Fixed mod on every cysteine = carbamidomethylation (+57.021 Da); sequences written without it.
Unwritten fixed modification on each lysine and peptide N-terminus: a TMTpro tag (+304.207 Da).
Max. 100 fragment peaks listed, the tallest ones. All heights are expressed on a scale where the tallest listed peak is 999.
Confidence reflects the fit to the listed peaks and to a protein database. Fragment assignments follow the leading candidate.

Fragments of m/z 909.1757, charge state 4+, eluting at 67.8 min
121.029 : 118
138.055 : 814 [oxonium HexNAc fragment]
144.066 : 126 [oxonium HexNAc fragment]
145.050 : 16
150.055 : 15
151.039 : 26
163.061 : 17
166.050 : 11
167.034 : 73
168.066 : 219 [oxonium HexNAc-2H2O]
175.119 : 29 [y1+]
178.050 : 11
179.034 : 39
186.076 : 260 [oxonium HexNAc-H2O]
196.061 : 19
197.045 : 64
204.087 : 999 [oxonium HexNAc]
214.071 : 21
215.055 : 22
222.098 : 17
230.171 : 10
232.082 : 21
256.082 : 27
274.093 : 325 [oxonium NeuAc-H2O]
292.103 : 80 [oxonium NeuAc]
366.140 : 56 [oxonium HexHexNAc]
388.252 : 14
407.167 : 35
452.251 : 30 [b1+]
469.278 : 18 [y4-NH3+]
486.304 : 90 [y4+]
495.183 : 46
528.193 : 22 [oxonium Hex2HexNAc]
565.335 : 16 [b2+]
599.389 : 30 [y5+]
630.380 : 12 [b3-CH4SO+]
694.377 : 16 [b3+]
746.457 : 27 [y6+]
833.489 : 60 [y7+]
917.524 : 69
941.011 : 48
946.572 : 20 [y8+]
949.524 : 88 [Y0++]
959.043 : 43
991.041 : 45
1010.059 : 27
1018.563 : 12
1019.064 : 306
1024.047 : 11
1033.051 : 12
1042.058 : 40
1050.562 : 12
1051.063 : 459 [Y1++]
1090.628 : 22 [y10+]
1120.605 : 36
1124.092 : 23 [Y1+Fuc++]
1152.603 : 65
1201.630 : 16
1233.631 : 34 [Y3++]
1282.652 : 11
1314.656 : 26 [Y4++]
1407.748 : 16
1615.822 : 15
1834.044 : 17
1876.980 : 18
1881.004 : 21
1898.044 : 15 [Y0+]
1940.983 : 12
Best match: M[Oxidation]IEN[Glycan:HexNAc4Hex3Fuc1NeuAc1]GSLSFLPTLR - 0.90
Formula: C145[13C]7H250N24[15N]2O72S
Mass error: +3.9 ppm
Explained intensity: 73%
Cleavages seen: 10 of 13
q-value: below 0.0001
Source protein: Biglycan (BGN, P21810)
Location: 267-280
Species: Homo sapiens
Observed mass: 3632.674 Da
Residues whose order the peaks leave open: G5-S6, P11-L13

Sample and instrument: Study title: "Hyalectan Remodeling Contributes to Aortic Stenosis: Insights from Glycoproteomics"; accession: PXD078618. The sample was obtained from Homo sapiens. The peptides come from proteins digested with trypsin. Fragmentation was carried out by HCD, with Orbitrap Ascend as the instrument.